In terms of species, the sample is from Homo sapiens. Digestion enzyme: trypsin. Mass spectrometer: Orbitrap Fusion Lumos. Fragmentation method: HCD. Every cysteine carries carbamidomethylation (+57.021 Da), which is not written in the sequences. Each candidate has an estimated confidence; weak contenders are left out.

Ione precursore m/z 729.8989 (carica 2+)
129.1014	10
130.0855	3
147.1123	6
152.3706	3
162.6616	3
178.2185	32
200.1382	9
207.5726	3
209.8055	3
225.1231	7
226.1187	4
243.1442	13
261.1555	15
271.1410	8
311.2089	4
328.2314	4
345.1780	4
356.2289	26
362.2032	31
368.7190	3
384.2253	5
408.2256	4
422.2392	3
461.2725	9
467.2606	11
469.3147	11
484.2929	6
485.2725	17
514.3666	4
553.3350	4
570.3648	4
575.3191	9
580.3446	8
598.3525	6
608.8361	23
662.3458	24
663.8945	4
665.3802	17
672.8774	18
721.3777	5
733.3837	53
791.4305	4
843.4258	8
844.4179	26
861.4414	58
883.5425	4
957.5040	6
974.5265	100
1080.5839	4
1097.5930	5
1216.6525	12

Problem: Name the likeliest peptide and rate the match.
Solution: [+42.0106]-SLK[+114.0429]LQASNVTNK (prob. 99%)

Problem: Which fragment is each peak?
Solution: {"y9+": 974.5265, "y8+": 861.4414, "y7+": 733.3837, "y3+": 362.2032, "y8-NH3+": 844.4179, "internal-LK[+114.0429]": 356.2289, "y6+": 662.3458, "y10++": 608.8361, "b3+": 485.2725, "y11++": 665.3802, "y2+": 261.1555, "y2-H2O+": 243.1442, "y10+": 1216.6525, "b3-H2O+": 467.2606, "internal-LK[+114.0429]L": 469.3147, "y1-H2O+": 129.1014, "y5+": 575.3191, "y4+": 461.2725, "y8-H2O+": 843.4258, "b4-H2O+": 580.3446, "b2-H2O+": 225.1231, "b4+": 598.3525, "y1+": 147.1123, "y9-NH3+": 957.5040, "b9+": 1097.5930, "a4+": 570.3648, "y3-NH3+": 345.1780, "internal-LK[+114.0429]-CO": 328.2314, "y1-NH3+": 130.0855}

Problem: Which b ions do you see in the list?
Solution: b3, b4 and b9.

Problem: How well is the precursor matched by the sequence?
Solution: Theoretical m/z = 729.8992, thus error = -0.4 ppm.

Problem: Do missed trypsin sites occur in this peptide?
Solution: No missed sites.

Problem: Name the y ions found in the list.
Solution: y1, y2, y3, y4, y5, y6, y7, y8, y9, y10 and y11.